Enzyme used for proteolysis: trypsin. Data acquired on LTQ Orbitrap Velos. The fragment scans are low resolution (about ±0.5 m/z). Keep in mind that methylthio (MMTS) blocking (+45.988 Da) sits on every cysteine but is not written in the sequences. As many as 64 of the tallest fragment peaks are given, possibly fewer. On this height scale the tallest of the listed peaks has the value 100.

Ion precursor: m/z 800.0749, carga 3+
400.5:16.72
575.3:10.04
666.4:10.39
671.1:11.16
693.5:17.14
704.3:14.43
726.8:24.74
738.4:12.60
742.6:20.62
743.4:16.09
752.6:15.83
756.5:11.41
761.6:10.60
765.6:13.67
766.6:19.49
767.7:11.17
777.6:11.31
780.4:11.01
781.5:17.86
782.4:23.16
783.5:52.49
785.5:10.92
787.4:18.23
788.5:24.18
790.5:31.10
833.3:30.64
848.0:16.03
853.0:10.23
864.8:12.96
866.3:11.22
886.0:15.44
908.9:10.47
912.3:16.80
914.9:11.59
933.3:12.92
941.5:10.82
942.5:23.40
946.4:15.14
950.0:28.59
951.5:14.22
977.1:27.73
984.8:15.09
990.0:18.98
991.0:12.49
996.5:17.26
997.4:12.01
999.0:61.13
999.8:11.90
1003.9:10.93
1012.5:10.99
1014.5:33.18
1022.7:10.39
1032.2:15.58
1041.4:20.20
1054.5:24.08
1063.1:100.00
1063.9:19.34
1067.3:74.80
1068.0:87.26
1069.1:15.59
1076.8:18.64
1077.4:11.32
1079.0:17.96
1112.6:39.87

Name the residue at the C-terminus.
Arginine (R).

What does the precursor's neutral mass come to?
Using (m/z − 1.00728) × 3, the mass is 2397.203 Da.

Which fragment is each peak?
y5 = 575.3, y6 = 704.3, y7 = 833.3, y8 = 946.4, y18++ = 1079.0, b13++ = 783.5, b14++ = 848.0, b16++ = 977.1, b19++ = 1112.6, b18-H2O++ = 1068.0

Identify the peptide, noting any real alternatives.
KLQLNIQDLEEQLEEEEAAR, 0.99

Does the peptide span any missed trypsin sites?
The missed-cleavage count is 1, with no cut after K1.

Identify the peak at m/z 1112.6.
m/z 1112.6 is b19++: the first 19 residues (KLQLNIQDLEEQLEEEEAA), charge 2+.

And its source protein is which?
Myosin heavy chain, non-muscle (BEMITA_LOCUS4363, A0A9P0CAJ2), residues 946 to 965.